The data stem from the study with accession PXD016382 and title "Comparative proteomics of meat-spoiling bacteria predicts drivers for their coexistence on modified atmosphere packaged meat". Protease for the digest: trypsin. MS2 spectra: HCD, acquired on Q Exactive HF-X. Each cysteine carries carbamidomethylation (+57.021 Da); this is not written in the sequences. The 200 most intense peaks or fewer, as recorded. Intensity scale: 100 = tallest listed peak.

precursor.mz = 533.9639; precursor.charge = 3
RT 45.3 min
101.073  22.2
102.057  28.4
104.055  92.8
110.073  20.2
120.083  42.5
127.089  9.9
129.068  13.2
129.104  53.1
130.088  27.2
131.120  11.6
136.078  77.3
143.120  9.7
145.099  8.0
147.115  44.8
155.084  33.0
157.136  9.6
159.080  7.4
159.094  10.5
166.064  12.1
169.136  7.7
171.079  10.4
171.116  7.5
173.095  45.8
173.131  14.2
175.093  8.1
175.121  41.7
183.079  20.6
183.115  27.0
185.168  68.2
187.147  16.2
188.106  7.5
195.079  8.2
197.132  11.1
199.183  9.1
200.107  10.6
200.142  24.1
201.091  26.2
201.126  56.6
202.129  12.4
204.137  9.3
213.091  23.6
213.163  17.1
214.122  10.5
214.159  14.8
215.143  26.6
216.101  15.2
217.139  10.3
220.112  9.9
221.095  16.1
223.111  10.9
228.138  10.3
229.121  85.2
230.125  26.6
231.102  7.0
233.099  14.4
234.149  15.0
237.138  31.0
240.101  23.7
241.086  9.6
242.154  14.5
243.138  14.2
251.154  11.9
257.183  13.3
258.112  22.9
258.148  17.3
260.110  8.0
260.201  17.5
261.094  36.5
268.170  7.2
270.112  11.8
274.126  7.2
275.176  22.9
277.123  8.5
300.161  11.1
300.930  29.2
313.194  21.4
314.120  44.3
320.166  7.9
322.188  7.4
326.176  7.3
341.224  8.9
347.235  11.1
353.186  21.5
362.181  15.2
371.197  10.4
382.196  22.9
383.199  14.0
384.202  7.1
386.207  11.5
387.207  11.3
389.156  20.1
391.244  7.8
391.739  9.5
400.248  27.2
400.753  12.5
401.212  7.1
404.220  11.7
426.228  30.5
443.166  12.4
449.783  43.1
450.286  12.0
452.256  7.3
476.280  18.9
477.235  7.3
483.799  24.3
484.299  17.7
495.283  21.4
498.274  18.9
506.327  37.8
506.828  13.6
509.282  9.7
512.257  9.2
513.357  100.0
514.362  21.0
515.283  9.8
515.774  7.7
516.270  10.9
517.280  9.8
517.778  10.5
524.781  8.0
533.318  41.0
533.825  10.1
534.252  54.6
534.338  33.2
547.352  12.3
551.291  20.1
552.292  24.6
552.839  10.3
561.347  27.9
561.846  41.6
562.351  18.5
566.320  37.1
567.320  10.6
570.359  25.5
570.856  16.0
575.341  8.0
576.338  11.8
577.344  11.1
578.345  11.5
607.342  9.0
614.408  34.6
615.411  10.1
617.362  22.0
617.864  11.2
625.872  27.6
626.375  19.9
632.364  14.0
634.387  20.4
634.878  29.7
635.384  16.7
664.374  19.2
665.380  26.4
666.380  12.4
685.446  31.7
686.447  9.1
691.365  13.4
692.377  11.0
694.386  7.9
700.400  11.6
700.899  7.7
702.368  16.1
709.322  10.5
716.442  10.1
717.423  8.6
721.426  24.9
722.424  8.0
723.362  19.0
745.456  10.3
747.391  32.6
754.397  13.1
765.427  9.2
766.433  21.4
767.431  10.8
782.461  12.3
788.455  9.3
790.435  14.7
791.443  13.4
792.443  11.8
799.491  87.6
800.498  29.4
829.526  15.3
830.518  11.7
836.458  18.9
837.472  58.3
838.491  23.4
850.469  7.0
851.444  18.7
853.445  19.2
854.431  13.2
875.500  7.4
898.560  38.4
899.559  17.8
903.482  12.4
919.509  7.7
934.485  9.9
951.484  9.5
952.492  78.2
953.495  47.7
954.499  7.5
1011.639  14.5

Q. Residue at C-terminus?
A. Arginine [R].

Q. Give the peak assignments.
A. 175.121 y1, 513.357 y4, 257.183 y4(2+), 614.408 y5, 685.446 y6, 799.491 y7, 400.248 y7(2+), 898.560 y8, 449.783 y8(2+), 1011.639 y9, 506.327 y9(2+), 570.359 y10(2+), 634.878 y11(2+), 700.400 y12(2+), 201.091 b2, 200.142 y3-NH3(2+), 782.461 y7-NH3, 391.244 y7-H2O(2+), 391.739 y7-NH3(2+), 561.347 y10-H2O(2+), 561.846 y10-NH3(2+), 625.872 y11-H2O(2+), 183.079 b2-H2O, 314.120 b3-H2O, 443.166 b4-H2O, 102.057 a1, 173.095 a2, 341.224 int(QLV), 353.186 int(EQL-H2O), 371.197 int(EQL), 386.207 int(VNAT), 389.156 int(MEQ), 101.073 Q immonium, 104.055 M immonium, 400.753 y7(2+) 13C, 450.286 y8(2+) 13C, 506.828 y9(2+) 13C, 514.362 y4 13C, 562.351 y10-NH3(2+) 13C, 570.856 y10(2+) 13C, 615.411 y5 13C, 626.375 y11-H2O(2+) 13C, 635.384 y11(2+) 13C, 686.447 y6 13C, 700.899 y12(2+) 13C, 800.498 y7 13C, 899.559 y8 13C

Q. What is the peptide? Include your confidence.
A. EAMEQLVNATPLKR, almost certain
Probably co-isolated: YGVDGVMIGR, charge 2, m/z 533.78; its peaks: 221.095 b2, 320.166 b3, 575.341 y5, 632.364 y6, 747.391 y7, 903.482 y9